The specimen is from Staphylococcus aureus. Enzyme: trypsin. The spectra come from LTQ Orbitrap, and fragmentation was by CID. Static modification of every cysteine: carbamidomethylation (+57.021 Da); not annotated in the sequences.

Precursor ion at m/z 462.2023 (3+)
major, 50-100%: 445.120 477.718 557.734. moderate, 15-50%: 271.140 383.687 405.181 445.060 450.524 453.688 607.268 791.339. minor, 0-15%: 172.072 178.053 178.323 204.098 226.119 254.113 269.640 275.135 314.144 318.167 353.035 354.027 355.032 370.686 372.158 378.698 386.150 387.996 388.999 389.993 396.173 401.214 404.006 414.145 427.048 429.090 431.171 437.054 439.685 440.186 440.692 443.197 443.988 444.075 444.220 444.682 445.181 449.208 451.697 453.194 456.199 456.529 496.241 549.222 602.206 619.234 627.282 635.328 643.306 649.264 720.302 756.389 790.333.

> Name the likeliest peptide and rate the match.
1) GNVCGMMPHPER 0.99

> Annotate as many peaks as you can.
172.072 b2 | 254.113 b3-NH3 | 269.640 y4^2 | 271.140 b3 | 318.167 y5^2 | 372.158 y9^3 | 383.687 y6^2 | 401.214 y3 | 405.181 y10^3 | 414.145 b4-NH3 | 431.171 b4 | 440.692 y7-NH3^2 | 443.197 y11^3 | 449.208 y7^2 | 456.199 parent-H2O^3 | 456.529 parent-NH3^3 | 477.718 y8^2 | 549.222 y9-NH3^2 | 557.734 y9^2 | 602.206 b6-NH3 | 607.268 y10^2 | 619.234 b6 | 635.328 y5